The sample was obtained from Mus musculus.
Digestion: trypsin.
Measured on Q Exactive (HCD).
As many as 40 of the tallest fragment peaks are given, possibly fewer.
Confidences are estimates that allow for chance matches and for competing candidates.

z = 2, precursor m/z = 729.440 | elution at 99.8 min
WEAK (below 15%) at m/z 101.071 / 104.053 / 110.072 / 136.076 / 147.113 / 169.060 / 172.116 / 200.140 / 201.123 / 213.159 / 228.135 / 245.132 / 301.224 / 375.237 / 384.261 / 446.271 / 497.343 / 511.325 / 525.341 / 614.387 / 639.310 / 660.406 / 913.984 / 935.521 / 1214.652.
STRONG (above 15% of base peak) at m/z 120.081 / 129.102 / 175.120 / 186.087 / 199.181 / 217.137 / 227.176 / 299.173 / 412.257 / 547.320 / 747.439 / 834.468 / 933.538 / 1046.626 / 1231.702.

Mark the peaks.
175.120 = y1; 375.237 = y3; 446.271 = y4; 547.320 = y5; 660.406 = y6; 747.439 = y7; 834.468 = y8; 933.538 = y9; 1046.626 = y10; 1231.702 = y12; 227.176 = b2; 412.257 = b4; 525.341 = b5; 199.181 = a2; 384.261 = a4; 497.343 = a5; 186.087 = int. GQ; 201.123 = int. SI; 213.159 = int. IV; 299.173 = int. IGQ; 101.071 = imm. Q

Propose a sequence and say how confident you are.
#1 LIGQIVSSITASLR 99%

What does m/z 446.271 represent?
m/z: 446.271 | Ion: y4 | Description: the last 4 residues (ASLR), charge 1+

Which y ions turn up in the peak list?
y1, y3, y4, y5, y6, y7, y8, y9, y10 and y12.